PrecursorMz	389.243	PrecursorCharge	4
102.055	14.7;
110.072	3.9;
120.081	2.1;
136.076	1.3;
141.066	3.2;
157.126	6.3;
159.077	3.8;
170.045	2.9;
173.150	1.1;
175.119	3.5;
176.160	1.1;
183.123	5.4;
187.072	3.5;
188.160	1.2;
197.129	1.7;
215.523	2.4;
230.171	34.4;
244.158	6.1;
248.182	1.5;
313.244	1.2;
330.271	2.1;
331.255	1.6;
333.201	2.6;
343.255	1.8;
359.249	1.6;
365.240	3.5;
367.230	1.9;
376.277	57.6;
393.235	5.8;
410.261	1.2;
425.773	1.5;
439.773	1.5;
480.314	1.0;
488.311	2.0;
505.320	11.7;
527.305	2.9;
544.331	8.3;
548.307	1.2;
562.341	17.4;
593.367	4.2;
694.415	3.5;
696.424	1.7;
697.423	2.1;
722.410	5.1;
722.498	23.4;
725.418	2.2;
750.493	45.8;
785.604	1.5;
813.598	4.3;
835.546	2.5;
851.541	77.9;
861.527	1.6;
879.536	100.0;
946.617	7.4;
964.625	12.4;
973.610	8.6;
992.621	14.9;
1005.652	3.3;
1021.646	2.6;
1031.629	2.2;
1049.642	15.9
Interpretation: (tmt)-YK(tmt)ELGEK(tmt)
Conf.: 99%
Mods: a TMT 6/10/11-plex tag on the N-terminus, a TMT 6/10/11-plex tag on K2 and a TMT 6/10/11-plex tag on K7; Formula: C63[13C]12H123N12[15N]3O19; Calculated mass: 1552.9433 Da; Matched intensity: 82%; Bonds covered: 6 of 6; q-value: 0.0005; Source protein: Protein disulfide-isomerase A3 (PDIA3, P30101); Position in protein: 416-422; Precursor neutral mass: 1552.943 Da
Assigned peaks:
102.055 → imm. E
136.076 → imm. Y
159.077 → int. GE-CO
187.072 → int. GE
230.171 → intact tag
244.158 → y2-H2O^2+
359.249 → y1-NH3
365.240 → a1
376.277 → y1
393.235 → b1
505.320 → y2
544.331 → y3-H2O
562.341 → y3
722.498 → a2
750.493 → b2
851.541 → a3
861.527 → b3-H2O
879.536 → b3
964.625 → a4
992.621 → b4
1021.646 → a5
1031.629 → b5-H2O
1049.642 → b5

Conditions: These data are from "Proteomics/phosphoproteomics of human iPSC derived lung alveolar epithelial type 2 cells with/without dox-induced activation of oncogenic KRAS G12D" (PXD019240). The sample under study is from Homo sapiens. Experimental condition: strain: iPSC line with NKX2-1 GFP and SFTPC tdTomato reporters; material: iPSC-derived alveolar epithelial type 2 cells; genotype: doxycycline-inducible KRAS G12D in AAVS1; extract: whole proteome; tmt mix: doxycycline vs vehicle. The enzyme used for digestion was trypsin. What were the spectra measured on? Q Exactive HF-X. These are deconvoluted peaks, so an ion of higher charge, the precursor included, can appear at its 1+ m/z.